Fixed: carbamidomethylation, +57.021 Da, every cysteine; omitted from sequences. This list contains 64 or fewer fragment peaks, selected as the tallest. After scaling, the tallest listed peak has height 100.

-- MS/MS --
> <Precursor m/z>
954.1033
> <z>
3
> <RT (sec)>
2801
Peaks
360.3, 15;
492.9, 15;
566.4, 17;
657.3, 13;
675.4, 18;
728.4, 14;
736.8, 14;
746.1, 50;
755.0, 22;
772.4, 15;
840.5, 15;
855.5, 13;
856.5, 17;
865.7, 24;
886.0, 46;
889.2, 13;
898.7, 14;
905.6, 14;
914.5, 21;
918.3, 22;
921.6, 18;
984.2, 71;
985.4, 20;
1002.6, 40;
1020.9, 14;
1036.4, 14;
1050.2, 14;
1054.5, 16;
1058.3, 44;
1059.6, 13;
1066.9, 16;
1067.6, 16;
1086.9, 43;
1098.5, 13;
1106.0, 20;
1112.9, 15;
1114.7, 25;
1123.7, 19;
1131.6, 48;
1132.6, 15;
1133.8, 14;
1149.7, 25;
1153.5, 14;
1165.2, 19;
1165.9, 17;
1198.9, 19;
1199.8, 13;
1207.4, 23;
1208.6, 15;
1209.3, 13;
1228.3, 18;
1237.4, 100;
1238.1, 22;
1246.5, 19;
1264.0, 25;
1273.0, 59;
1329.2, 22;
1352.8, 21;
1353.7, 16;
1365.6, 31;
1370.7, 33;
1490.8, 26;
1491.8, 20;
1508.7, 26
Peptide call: unassigned

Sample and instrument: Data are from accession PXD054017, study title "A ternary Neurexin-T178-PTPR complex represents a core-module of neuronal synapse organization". Organisms in this study: Mus musculus and Rattus norvegicus. Experimental condition: material: brain membrane fraction; treatment: affinity purification with anti-XKR6; method: Orbitrap Elite, CID top10. The sample was digested using trypsin. Fragments were measured at unit resolution, so match them within 0.5 m/z.